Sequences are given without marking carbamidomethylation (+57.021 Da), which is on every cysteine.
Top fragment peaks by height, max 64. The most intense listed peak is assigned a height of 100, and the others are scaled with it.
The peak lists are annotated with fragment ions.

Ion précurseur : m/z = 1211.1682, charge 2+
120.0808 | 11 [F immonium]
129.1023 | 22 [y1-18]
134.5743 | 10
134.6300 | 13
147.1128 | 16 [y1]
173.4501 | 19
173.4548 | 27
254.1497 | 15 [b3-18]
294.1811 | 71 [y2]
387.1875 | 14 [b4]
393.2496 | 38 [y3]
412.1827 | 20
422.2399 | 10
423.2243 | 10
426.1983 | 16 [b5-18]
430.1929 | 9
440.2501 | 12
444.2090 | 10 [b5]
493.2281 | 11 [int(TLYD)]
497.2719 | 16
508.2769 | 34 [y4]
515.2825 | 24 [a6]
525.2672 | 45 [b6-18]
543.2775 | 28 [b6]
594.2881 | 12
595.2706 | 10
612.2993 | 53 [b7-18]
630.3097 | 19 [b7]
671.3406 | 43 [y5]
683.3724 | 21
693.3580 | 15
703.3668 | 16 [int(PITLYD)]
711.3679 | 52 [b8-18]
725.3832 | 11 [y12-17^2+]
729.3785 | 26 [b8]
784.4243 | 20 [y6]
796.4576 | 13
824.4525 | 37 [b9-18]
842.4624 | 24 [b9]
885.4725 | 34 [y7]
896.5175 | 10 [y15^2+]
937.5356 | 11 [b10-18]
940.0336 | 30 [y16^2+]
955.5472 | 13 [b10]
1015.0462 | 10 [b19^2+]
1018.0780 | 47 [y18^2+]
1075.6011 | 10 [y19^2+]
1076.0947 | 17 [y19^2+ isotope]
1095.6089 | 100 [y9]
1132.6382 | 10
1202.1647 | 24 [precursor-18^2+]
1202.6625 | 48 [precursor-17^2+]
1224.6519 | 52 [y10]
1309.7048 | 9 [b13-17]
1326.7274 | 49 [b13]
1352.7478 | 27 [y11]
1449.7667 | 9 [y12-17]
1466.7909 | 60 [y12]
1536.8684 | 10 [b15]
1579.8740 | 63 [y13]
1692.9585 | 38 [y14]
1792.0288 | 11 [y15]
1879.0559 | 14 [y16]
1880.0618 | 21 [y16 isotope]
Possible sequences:
1. GTIDGVSVIINKEPITLYDVFK [99%]
Mass error: +0.6 ppm | Explained intensity: 86% | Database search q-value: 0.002 | Species: Sulfurospirillum multivorans | Termini: one end was not made by the enzyme

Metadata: Species in the dataset: Sulfurospirillum multivorans and Sulfurospirillum cavolei NBRC 109482. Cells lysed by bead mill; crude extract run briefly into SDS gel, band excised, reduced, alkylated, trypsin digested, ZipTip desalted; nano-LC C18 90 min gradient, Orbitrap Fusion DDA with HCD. Digestion protease: trypsin. Acquisition details: instrument Orbitrap Fusion, fragmentation HCD.